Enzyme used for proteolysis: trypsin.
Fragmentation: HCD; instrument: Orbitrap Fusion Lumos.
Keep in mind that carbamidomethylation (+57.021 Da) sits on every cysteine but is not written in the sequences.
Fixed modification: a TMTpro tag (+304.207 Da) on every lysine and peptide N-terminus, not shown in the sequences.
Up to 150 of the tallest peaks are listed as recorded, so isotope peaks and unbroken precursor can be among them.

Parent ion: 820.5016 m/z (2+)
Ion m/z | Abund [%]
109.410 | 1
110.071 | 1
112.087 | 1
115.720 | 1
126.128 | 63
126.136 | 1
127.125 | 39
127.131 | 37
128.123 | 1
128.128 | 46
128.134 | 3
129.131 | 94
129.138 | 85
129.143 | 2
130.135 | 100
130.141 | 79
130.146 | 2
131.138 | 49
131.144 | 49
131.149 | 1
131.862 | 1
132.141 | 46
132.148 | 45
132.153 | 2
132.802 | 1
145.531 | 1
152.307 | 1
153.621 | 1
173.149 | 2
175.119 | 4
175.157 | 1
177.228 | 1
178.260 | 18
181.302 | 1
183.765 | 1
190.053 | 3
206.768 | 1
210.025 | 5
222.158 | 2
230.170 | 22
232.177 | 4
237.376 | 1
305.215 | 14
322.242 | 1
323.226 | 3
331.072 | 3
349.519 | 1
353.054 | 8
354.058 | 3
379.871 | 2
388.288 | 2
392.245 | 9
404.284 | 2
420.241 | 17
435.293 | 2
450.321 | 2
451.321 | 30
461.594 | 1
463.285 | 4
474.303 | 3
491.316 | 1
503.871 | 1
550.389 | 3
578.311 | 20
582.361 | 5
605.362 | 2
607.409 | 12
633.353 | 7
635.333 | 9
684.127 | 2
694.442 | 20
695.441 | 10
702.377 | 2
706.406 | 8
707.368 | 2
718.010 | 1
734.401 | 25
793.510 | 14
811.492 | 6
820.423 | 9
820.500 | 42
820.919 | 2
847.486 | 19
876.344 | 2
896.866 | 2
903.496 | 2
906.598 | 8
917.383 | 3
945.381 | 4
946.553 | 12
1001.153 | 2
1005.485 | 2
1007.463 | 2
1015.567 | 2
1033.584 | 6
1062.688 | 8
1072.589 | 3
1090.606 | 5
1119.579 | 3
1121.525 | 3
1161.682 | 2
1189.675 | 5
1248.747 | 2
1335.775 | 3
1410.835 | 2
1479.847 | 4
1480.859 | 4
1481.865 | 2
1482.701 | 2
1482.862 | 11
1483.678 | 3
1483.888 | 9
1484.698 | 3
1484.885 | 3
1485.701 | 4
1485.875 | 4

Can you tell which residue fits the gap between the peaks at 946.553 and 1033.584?
The gap amounts to 87.031; the matching residue is serine (S) at residue mass 87.032.

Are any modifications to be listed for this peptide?
No, there is none to report.

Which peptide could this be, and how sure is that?
SADGVIVSGVK
ID confidence: very strong, 99%
Next best: none found

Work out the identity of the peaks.
* 126.128 = reporter ion
* 126.136 = reporter ion
* 127.125 = reporter ion
* 127.131 = reporter ion
* 128.123 = reporter ion
* 128.128 = reporter ion
* 128.134 = reporter ion
* 129.131 = reporter ion
* 129.138 = reporter ion
* 129.143 = reporter ion
* 130.135 = reporter ion
* 130.141 = reporter ion
* 130.146 = reporter ion
* 131.138 = reporter ion
* 131.144 = reporter ion
* 131.149 = reporter ion
* 132.141 = reporter ion
* 132.148 = reporter ion
* 132.153 = reporter ion
* 305.215 = tag ion
* 392.245 = b1
* 435.293 = a2
* 451.321 = y1
* 463.285 = b2
* 550.389 = y2
* 578.311 = b3
* 607.409 = y3
* 635.333 = b4
* 694.442 = y4
* 695.441 = y4 M+1
* 706.406 = a5
* 734.401 = b5
* 793.510 = y5
* 811.492 = precursor-H2O++
* 820.500 = precursor++
* 847.486 = b6
* 906.598 = y6
* 946.553 = b7
* 1015.567 = b8-H2O
* 1033.584 = b8
* 1062.688 = y8
* 1072.589 = b9-H2O
* 1090.606 = b9
* 1161.682 = a10
* 1189.675 = b10
* 1248.747 = y10

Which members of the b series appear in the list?
b1, b2, b3, b4, b5, b6, b7, b8, b9 and b10.